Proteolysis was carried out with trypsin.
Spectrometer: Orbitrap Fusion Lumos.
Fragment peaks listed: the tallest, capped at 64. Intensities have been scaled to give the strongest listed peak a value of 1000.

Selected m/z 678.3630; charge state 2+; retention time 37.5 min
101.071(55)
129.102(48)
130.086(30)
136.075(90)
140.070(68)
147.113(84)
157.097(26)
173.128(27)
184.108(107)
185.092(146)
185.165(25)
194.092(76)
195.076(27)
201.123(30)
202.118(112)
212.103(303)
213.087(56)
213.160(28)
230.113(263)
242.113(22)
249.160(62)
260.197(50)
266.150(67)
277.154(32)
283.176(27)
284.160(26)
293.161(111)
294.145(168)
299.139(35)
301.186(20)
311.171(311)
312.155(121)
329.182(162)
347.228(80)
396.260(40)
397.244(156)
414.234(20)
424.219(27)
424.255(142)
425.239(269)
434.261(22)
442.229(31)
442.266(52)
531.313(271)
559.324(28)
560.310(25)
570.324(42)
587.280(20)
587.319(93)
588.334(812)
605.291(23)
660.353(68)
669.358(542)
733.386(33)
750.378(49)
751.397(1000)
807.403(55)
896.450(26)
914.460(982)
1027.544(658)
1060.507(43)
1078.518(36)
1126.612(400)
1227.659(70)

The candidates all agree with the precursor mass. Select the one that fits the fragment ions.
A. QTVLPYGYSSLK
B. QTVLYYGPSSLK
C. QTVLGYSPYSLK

B = QTVLYYGPSSLK. The counts of b and y ions that match are 11 for A, 14 for B and 10 for C.

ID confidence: secure, 99%
Annotation: {"101.071": "a_1", "129.102": "y_1-H2O", "130.086": "y_1-NH3", "136.075": "imm(Y)", "147.113": "y_1", "157.097": "internal PS-CO", "173.128": "internal TV-CO", "185.092": "internal PS", "185.165": "internal VL-CO", "201.123": "internal TV", "202.118": "a_2", "212.103": "b_2-H2O", "213.087": "b_2-NH3", "213.160": "internal VL", "230.113": "b_2", "242.113": "internal GPS", "249.160": "internal LY-CO", "260.197": "y_2", "277.154": "internal LY", "301.186": "a_3", "311.171": "b_3-H2O", "312.155": "b_3-NH3", "329.182": "b_3", "347.228": "y_3", "424.255": "b_4-H2O", "425.239": "b_4-NH3", "434.261": "y_4", "442.266": "b_4", "531.313": "y_5", "570.324": "y_6-H2O", "587.319": "b_5-H2O", "588.334": "y_6", "669.358": "p-H2O 2+", "733.386": "y_7-H2O", "750.378": "b_6-H2O", "751.397": "y_7", "807.403": "b_7-H2O", "896.450": "y_8-H2O", "914.460": "y_8", "1027.544": "y_9", "1078.518": "b_10-H2O", "1126.612": "y_10", "1227.659": "y_11"}